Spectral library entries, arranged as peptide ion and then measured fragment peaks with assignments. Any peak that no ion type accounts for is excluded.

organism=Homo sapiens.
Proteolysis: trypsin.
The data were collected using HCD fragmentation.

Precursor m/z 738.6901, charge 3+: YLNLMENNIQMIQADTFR
* 120.081,18 "Imm-F"
* 136.076,97 "Imm-Y"
* 175.119,24 "y1"
* 200.139,17 "internal-LN-CO"
* 228.135,26 "internal-LN"
* 242.150,13 "internal-IQ"
* 249.160,100 "a2"
* 277.155,46 "b2"
* 341.221,5 "internal-LNL"
* 391.198,62 "b3"
* 423.236,31 "y3"
* 538.263,13 "y4"
* 546.271,6 "y9-H2O(2+)"
* 591.293,16 "y5-H2O"
* 609.299,48 "y5"
* 719.345,25 "y6-H2O"
* 832.430,11 "y7-H2O"
* 850.445,39 "y7"
* 975.419,11 "b8-NH3"
* 981.484,55 "y8"
* 1092.523,7 "y9-NH3"
* 1107.535,7 "precursor(2+)"
* 1109.545,32 "y9"
* 1346.623,5 "b11-H2O"
Probability correct: 0.90

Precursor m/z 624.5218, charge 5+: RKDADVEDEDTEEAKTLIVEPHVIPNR
* 293.651,31 "b5(2+)"
* 334.177,10 "b6-H2O(2+)"
* 343.185,35 "b6(2+)"
* 368.217,17 "y6(2+)"
* 386.214,28 "y3"
* 407.705,21 "b7(2+)"
* 416.744,100 "y7(2+)"
* 465.219,20 "b8(2+)"
* 499.299,27 "y4"
* 568.282,16 "b5-H2O"
* 586.293,43 "b5"
* 598.375,32 "y5"
* 620.915,20 "precursor-H2O(5+)"
* 621.118,32 "precursor-NH3(5+)"
* 621.318,30 "precursor-NH3(5+)+i"
* 621.515,33 "precursor-NH3(5+)+2i"
* 621.716,12 "precursor-NH3(5+)+3i"
* 649.365,25 "y17(3+)"
* 685.365,25 "b6"
* 687.706,27 "y18(3+)"
* 694.409,19 "y12(2+)"
* 730.722,24 "y19(3+)"
* 763.045,11 "b20(3+)"
* 766.818,14 "b13(2+)"
* 769.063,61 "y20(3+)"
* 769.401,95 "y20(3+)+i"
* 812.075,45 "y21(3+)"
* 814.406,16 "b7"
* 832.479,40 "y7"
* 1029.997,17 "b18(2+)"
Probability correct: 0.99